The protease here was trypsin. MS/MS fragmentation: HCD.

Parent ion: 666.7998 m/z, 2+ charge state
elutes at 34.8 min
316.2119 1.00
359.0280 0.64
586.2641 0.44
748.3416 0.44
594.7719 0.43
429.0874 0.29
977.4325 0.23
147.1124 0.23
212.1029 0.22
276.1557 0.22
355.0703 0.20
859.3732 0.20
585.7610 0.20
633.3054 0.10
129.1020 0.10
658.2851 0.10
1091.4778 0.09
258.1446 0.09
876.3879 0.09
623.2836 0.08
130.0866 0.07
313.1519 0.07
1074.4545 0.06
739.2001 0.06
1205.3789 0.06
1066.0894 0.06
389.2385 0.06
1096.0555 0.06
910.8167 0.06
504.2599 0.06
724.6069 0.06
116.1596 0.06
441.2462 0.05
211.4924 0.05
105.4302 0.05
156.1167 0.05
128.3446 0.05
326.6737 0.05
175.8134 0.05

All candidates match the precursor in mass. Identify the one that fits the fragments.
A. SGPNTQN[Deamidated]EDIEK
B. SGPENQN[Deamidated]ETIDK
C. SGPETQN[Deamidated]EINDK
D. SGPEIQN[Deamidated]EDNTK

It is A, SGPNTQN[Deamidated]EDIEK. Matched fragment ions of the b and y series: 11 for A, 4 for B, 4 for C and 4 for D.

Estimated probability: 0.98
Fragment annotation: {"y1-H2O": 129.1020, "y1-NH3": 130.0866, "y1": 147.1124, "int(PN)": 212.1029, "y2-H2O": 258.1446, "y2": 276.1557, "int(PNT)": 313.1519, "y3": 389.2385, "y4": 504.2599, "y10-H2O^2": 585.7610, "y10-NH3^2": 586.2641, "y10^2": 594.7719, "y11^2": 623.2836, "y5": 633.3054, "p-NH3^2": 658.2851, "y6": 748.3416, "y7-NH3": 859.3732, "y7": 876.3879, "y8": 977.4325, "y9-NH3": 1074.4545, "y9": 1091.4778}